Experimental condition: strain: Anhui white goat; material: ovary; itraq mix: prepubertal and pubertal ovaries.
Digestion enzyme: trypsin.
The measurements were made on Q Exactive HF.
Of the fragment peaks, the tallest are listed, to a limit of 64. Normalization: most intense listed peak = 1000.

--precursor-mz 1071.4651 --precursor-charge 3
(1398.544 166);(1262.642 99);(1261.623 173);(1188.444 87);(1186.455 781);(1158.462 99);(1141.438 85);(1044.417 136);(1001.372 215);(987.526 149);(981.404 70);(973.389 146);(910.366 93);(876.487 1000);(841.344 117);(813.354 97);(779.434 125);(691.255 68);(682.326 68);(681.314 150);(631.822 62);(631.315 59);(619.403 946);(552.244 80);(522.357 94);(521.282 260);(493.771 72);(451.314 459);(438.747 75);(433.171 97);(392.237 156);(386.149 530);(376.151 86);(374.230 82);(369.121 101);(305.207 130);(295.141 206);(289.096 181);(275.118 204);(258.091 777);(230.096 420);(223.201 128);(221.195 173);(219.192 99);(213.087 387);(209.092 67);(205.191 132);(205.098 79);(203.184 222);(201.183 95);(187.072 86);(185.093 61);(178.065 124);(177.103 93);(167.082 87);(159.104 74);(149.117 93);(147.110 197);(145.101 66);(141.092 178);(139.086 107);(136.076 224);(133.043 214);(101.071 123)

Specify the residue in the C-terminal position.
Lysine, symbol K.

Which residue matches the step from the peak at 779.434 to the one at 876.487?
A gap of 97.053 fits proline (P), residue mass 97.053.

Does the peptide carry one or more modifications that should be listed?
Yes. On the peptide: an iTRAQ 8-plex tag on the N-terminus, carbamidomethylation on C3, carbamidomethylation on C4, carbamidomethylation on C5, carbamidomethylation on C16, carbamidomethylation on C19 and an iTRAQ 8-plex tag on K22.

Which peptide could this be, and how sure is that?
{"[iTRAQ8plex]-SEC[Carbamidomethyl]C[Carbamidomethyl]C[Carbamidomethyl]ANPDYGFGEPC[Carbamidomethyl]QPC[Carbamidomethyl]PAK[iTRAQ8plex]": 0.99}

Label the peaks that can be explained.
imm. Q 101.071
imm. C(cam) 133.043
imm. Y 136.076
internal GF-CO 177.103
internal GE 187.072
internal GF 205.098
internal PD 213.087
internal PC[Carbamidomethyl]-CO 230.096
internal PC[Carbamidomethyl] 258.091
internal C[Carbamidomethyl]Q 289.096
internal PDY 376.151
internal PC[Carbamidomethyl]Q 386.149
b1 392.237
internal PDYG 433.171
y5++ 438.747
y1 451.314
b2 521.282
y2 522.357
y3 619.403
y8++ 631.315
y8++ isotope 631.822
b3 681.314
y4 779.434
a4 813.354
b4 841.344
y5 876.487
y6-NH3 987.526
b5 1001.372
a7 1158.462
b7 1186.455
y8 1261.623
b9 1398.544

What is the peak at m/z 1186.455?
m/z: 1186.455 | Ion: b7 | Description: the first 7 residues (SECCCAN), charge 1+

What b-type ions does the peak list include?
b1, b2, b3, b4, b5, b7 and b9.

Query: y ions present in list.
y1, y2, y3, y4, y5 and y8.